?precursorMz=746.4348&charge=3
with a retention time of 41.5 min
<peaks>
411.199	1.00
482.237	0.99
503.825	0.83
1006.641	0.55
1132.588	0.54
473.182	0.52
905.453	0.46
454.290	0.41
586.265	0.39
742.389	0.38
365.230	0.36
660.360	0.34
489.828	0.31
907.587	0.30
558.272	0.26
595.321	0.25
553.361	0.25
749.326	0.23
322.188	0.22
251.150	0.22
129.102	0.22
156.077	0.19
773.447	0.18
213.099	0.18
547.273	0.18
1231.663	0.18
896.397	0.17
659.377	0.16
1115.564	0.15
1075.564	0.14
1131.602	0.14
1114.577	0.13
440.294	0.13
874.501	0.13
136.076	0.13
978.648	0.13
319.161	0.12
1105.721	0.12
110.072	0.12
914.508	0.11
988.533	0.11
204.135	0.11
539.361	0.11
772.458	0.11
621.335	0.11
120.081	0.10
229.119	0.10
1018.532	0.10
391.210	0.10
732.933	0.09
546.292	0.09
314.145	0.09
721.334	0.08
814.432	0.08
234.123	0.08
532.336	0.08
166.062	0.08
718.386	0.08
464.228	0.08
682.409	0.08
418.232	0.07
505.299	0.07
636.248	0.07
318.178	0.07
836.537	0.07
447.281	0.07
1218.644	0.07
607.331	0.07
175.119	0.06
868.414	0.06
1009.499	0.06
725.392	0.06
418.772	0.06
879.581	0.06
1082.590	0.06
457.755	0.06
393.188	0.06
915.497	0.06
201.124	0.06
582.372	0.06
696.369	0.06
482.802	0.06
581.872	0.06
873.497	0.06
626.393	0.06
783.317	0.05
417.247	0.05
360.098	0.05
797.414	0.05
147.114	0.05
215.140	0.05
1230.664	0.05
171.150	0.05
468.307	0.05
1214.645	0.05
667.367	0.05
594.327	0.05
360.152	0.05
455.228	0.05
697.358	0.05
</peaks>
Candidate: IKDRLPLAVVGSNTIIEVN[Deamidated]GK
Conf.: 99%
PTMs: deamidation on N19
Elemental formula: C99H173N27O31
Monoisotopic mass: 2236.2791 Da
Precursor error: +1.6 ppm
Explained intensity: 37%
Bonds covered: 15 of 20
Precursor neutral mass: 2236.283 Da
Peak identities: 129.102 y1-H2O | 147.114 y1 | 204.135 y2 | 319.161 y3 | 360.152 internal-GSNT | 418.232 y4 | 418.772 b7^2 | 454.290 b8^2 | 503.825 b9^2 | 547.273 y5 | 553.361 b10^2 | 581.872 b11^2 | 582.372 b11^2 13C | 607.331 y12-H2O^2 | 626.393 b5 | 660.360 y6 | 682.409 b13^2 | 732.933 b14^2 | 773.447 y7 | 836.537 b7 | 874.501 y8 | 879.581 a8 | 907.587 b8 | 978.648 a9 | 988.533 y9 | 1006.641 b9 | 1075.564 y10 | 1105.721 b10 | 1114.577 y11-H2O | 1115.564 y11-NH3 | 1132.588 y11 | 1214.645 y12-NH3 | 1231.663 y12

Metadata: The sample analysed here came from Homo sapiens. The protein sample was treated with trypsin for digestion. The peptide ions were fragmented by HCD.